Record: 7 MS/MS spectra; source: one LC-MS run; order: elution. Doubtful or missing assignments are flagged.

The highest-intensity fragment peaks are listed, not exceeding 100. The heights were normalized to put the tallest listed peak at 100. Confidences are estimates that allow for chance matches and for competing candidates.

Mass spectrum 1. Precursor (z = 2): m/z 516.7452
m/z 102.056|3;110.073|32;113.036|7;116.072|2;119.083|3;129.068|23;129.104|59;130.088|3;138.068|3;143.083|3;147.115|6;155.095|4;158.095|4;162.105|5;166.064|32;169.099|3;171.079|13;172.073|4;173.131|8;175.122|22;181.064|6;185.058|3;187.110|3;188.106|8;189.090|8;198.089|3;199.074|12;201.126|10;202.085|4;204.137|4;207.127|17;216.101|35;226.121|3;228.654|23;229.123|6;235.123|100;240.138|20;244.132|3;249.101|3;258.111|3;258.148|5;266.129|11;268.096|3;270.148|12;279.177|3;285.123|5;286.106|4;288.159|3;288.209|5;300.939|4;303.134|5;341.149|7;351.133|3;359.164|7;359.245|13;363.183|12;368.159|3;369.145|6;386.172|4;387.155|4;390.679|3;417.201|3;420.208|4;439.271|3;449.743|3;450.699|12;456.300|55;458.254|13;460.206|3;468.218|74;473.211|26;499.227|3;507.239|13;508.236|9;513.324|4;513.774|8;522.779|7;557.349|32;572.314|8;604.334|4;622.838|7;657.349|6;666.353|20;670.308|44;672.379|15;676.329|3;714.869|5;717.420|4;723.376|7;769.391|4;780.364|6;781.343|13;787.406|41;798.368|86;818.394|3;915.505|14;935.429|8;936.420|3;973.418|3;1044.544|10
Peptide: PHQYSGGMR
Est. probability: 0.99
Alternatives: none
Assigned peaks: 175.122 [y1]; 420.208 [y4]; 507.239 [y5]; 798.368 [y7]; 935.429 [y8]; 468.218 [y8^2]; 235.123 [b2]; 363.183 [b3]; 670.308 [b6]; 158.095 [y1-NH3]; 780.364 [y7-H2O]; 781.343 [y7-NH3]; 390.679 [y7-H2O^2]; 508.236 [b4-H2O]; 207.127 [a2]; 202.085 [SGG internal]; 110.073 [imm(H)]

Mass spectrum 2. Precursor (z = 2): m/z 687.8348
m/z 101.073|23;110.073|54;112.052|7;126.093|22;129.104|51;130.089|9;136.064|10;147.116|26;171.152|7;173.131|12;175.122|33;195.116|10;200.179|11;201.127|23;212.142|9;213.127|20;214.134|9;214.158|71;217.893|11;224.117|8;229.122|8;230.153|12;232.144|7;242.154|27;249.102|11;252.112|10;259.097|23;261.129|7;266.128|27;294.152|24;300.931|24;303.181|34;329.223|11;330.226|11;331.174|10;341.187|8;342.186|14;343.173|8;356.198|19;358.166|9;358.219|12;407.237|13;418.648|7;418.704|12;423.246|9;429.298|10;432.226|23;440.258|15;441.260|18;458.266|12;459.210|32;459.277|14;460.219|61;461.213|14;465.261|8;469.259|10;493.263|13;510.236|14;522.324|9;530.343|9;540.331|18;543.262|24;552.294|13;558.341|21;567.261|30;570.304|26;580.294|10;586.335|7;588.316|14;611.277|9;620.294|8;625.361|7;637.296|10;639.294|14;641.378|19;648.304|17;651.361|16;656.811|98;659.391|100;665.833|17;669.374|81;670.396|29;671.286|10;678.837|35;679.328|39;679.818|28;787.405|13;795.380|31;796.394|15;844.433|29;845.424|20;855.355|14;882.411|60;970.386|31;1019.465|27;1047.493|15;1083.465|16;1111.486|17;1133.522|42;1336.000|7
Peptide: (cam)-ALNHSFTDEQR
Est. probability: 0.70
Alternatives: something unlisted - 0.30
Assigned peaks: 175.122 [y1]; 303.181 [y2]; 432.226 [y3]; 648.304 [y5]; 795.380 [y6]; 882.411 [y7]; 1019.465 [y8]; 510.236 [y8^2]; 1133.522 [y9]; 567.261 [y9^2]; 242.154 [b2]; 356.198 [b3]; 493.263 [b4]; 580.294 [b5]; 101.073 [a1]; 214.158 [a2]; 465.261 [a4]; 552.294 [a5]; 678.837 [precursor-H2O^2]; 679.328 [precursor-NH3^2]; 110.073 [imm(H)]

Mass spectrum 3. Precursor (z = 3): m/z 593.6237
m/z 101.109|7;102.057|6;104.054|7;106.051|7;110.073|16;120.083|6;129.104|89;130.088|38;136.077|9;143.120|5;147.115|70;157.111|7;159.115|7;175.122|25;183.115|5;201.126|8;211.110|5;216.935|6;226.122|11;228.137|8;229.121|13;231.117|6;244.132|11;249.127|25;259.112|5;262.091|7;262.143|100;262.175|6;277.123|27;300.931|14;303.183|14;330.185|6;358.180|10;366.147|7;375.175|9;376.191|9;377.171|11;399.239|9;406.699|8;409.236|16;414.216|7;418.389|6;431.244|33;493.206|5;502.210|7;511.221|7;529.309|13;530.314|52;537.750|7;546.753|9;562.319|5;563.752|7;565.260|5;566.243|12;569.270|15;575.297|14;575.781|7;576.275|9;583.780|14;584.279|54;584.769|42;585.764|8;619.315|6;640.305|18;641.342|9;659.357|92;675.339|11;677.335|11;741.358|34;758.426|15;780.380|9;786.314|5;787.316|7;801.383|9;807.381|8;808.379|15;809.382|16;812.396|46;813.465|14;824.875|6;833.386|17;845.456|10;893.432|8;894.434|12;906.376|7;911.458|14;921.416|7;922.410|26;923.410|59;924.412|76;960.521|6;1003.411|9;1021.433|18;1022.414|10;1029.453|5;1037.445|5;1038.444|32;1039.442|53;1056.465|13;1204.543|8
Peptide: LN(deam)AM(ox)KEDDSVEVQQR
Est. probability: 0.95
Alternatives: none
Assigned peaks: 175.122 [y1]; 303.183 [y2]; 431.244 [y3]; 530.314 [y4]; 659.357 [y5]; 330.185 [y5^2]; 758.426 [y6]; 845.456 [y7]; 1204.543 [y10]; 833.386 [y14^2]; 229.121 [b2]; 575.297 [b5]; 1021.433 [b9]; 511.221 [b9^2]; 157.111 [y1-H2O]; 414.216 [y3-NH3]; 641.342 [y5-H2O]; 801.383 [y14-CH4SO^2]; 824.875 [y14-NH3^2]; 211.110 [b2-H2O]; 1003.411 [b9-H2O]; 502.210 [b9-H2O^2]; 201.126 [a2]; 101.109 [imm(K)]; 102.057 [imm(E)]; 104.054 [imm(M)]

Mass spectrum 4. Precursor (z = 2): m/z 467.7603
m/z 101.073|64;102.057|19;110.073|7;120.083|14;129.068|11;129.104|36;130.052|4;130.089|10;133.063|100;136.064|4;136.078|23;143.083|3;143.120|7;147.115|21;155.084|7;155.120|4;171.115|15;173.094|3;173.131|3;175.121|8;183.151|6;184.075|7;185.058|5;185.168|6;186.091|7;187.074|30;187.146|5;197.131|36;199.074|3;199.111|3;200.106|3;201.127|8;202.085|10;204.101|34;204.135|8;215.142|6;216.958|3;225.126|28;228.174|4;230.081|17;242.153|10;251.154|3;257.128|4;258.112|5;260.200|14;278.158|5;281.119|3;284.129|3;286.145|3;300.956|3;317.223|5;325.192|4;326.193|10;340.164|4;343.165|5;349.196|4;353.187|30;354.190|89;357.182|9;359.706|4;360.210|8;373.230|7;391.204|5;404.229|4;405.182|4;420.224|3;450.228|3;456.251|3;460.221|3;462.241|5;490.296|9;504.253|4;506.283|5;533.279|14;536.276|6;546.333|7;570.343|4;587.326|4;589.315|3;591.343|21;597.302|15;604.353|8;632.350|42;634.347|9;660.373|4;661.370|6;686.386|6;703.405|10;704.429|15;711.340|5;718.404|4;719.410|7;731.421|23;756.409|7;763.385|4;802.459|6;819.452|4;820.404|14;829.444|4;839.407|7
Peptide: KFDAAVVAN
Est. probability: 0.99
Alternatives: none
Assigned peaks: 133.063 [y1]; 204.101 [y2]; 391.204 [b3]; 462.241 [b4]; 533.279 [b5]; 632.350 [b6]; 731.421 [b7]; 802.459 [b8]; 186.091 [y2-H2O]; 187.074 [y2-NH3]; 286.145 [y3-NH3]; 456.251 [y5-NH3]; 604.353 [a6]; 242.153 [AAV internal]; 258.112 [DAA internal]; 357.182 [DAAV internal]; 405.182 [FDAA internal]; 120.083 [imm(F)]

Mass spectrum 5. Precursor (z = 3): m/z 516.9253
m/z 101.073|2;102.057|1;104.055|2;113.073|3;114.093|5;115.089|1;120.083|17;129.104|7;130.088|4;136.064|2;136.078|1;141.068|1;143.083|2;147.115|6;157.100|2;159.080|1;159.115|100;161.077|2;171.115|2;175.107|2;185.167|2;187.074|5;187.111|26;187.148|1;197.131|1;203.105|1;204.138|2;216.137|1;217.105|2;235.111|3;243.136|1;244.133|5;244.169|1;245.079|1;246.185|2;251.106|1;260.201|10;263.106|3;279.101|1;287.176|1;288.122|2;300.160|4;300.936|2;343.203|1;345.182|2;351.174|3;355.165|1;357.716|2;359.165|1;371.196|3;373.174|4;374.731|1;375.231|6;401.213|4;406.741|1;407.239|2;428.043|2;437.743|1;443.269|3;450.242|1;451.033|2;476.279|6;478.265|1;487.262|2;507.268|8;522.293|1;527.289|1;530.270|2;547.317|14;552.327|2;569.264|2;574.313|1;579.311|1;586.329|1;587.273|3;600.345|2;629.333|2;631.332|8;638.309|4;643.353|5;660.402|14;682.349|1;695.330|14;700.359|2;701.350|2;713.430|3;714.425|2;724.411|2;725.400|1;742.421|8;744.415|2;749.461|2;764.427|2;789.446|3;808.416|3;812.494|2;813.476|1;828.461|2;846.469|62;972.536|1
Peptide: FDENAC(cam)VIIKDD(-h2o)K
Est. probability: 0.35
Alternatives: FDENAC(cam)VIIKD(-h2o)DK - 0.05; something unlisted - 0.60
Assigned peaks, taking the likeliest candidate: 147.115 [y1]; 244.133 [y2]; 359.165 [y3]; 487.262 [y4]; 600.345 [y5]; 713.430 [y6]; 812.494 [y7]; 972.536 [y8]; 522.293 [y9^2]; 579.311 [y10^2]; 701.350 [y12^2]; 263.106 [b2]; 129.104 [y1-H2O]; 130.088 [y1-NH3]; 235.111 [a2]; 102.057 [imm(E)]; 120.083 [imm(F)]

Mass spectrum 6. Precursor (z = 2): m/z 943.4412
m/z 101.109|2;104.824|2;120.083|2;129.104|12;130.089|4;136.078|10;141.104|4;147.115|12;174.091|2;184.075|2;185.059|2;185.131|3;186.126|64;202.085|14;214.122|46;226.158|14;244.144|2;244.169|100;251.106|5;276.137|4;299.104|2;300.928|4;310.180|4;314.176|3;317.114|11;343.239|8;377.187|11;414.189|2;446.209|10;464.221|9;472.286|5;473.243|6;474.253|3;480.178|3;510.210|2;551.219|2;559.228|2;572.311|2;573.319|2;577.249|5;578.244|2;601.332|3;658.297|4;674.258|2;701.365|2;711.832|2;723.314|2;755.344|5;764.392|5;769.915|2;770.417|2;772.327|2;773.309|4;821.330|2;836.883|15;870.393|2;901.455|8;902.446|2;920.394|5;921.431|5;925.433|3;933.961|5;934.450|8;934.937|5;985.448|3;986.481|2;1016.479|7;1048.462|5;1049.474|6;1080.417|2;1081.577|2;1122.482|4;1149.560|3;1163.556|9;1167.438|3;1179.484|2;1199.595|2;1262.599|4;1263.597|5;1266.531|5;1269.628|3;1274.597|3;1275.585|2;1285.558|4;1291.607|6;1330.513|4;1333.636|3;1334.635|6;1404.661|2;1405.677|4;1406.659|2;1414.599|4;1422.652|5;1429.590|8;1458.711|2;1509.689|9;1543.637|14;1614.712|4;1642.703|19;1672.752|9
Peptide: (cam)-GVYSMQFDHYEEVPK
Est. probability: 0.65
Alternatives: something unlisted - 0.35
Assigned peaks: 147.115 [y1]; 244.169 [y2]; 343.239 [y3]; 472.286 [y4]; 601.332 [y5]; 764.392 [y6]; 901.455 [y7]; 1016.479 [y8]; 1163.556 [y9]; 1291.607 [y10]; 1422.652 [y11]; 711.832 [y11^2]; 1509.689 [y12]; 755.344 [y12^2]; 1672.752 [y13]; 836.883 [y13^2]; 214.122 [b2]; 377.187 [b3]; 464.221 [b4]; 870.393 [b7]; 1122.482 [b9]; 1285.558 [b10]; 1414.599 [b11]; 1543.637 [b12]; 772.327 [b12^2]; 1642.703 [b13]; 129.104 [y1-H2O]; 130.089 [y1-NH3]; 226.158 [y2-H2O]; 1274.597 [y10-NH3]; 446.209 [b4-H2O]; 577.249 [b5-H2O]; 186.126 [a2]; 1614.712 [a13]; 251.106 [YS internal]; 276.137 [QF internal]; 510.210 [YSMQ internal]; 101.109 [imm(K)]; 120.083 [imm(F)]; 136.078 [imm(Y)]

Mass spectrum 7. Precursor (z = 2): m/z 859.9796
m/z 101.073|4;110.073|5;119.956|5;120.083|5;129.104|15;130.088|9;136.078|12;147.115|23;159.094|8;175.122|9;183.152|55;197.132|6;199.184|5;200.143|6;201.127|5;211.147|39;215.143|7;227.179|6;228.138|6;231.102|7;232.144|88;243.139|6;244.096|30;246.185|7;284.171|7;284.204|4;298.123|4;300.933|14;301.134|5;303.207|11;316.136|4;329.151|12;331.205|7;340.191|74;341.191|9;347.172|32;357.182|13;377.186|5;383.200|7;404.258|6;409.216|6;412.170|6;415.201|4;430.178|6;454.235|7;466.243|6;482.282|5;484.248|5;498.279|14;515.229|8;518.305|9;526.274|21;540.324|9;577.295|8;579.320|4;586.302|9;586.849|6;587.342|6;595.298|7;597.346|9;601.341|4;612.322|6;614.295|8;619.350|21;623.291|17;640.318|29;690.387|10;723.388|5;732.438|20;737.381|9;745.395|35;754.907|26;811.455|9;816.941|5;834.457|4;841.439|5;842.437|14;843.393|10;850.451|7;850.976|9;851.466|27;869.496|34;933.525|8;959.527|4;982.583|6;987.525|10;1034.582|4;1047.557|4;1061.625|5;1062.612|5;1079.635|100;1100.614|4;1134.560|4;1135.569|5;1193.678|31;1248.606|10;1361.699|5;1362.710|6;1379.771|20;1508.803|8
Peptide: PIEWNPIHLTNTGVK
Est. probability: 0.99
Alternatives: none
Assigned peaks: 147.115 [y1]; 246.185 [y2]; 303.207 [y3]; 404.258 [y4]; 518.305 [y5]; 619.350 [y6]; 732.438 [y7]; 869.496 [y8]; 982.583 [y9]; 1079.635 [y10]; 540.324 [y10^2]; 1193.678 [y11]; 597.346 [y11^2]; 1379.771 [y12]; 690.387 [y12^2]; 1508.803 [y13]; 754.907 [y13^2]; 811.455 [y14^2]; 211.147 [b2]; 340.191 [b3]; 526.274 [b4]; 640.318 [b5]; 850.451 [b7]; 987.525 [b8]; 1100.614 [b9]; 129.104 [y1-H2O]; 130.088 [y1-NH3]; 601.341 [y6-H2O]; 1061.625 [y10-H2O]; 1062.612 [y10-NH3]; 623.291 [b5-NH3]; 183.152 [a2]; 498.279 [a4]; 612.322 [a5]; 959.527 [a8]; 850.976 [precursor-H2O^2]; 851.466 [precursor-NH3^2]; 197.132 [LT-H2O internal]; 215.143 [LT internal]; 243.139 [IE internal]; 298.123 [EW-H2O internal]; 301.134 [WN internal]; 316.136 [EW internal]; 412.170 [EWN-H2O internal]; 430.178 [EWN internal]; 110.073 [imm(H)]; 159.094 [imm(W)]

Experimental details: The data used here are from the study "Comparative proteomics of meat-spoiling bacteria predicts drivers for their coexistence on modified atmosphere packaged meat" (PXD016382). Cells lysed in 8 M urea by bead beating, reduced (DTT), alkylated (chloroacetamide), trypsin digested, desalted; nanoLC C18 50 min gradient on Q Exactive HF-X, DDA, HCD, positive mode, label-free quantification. Recorded for this sample: material: bacterial cells; medium: meat simulation medium; time: exponential growth phase. The enzyme used for digestion was trypsin. These are HCD spectra acquired on Q Exactive HF-X.